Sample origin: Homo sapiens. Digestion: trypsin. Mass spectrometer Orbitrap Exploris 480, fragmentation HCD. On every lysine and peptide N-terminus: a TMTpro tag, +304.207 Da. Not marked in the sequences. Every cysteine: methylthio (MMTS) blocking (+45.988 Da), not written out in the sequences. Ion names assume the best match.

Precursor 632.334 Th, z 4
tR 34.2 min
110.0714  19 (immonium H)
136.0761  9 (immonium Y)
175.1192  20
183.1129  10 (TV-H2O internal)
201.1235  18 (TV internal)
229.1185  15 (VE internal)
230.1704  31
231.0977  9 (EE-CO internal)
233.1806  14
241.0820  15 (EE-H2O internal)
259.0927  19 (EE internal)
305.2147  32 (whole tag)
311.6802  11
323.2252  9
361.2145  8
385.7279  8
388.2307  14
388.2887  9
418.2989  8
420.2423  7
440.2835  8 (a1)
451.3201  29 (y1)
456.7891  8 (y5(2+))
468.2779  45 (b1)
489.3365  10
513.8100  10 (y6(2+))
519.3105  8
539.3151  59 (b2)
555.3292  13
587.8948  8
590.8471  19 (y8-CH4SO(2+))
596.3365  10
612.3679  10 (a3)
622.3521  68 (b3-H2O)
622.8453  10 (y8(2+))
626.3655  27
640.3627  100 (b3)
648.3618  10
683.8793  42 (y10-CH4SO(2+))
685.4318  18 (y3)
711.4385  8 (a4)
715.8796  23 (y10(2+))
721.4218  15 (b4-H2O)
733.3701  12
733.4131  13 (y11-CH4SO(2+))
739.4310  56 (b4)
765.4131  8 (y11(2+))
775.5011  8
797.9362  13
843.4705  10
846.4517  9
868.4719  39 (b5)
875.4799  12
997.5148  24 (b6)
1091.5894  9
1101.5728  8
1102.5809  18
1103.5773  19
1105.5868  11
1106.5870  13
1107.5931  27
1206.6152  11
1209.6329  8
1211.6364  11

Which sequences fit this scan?
YATVEEVDAAM[+15.9949]NARPHK, 99%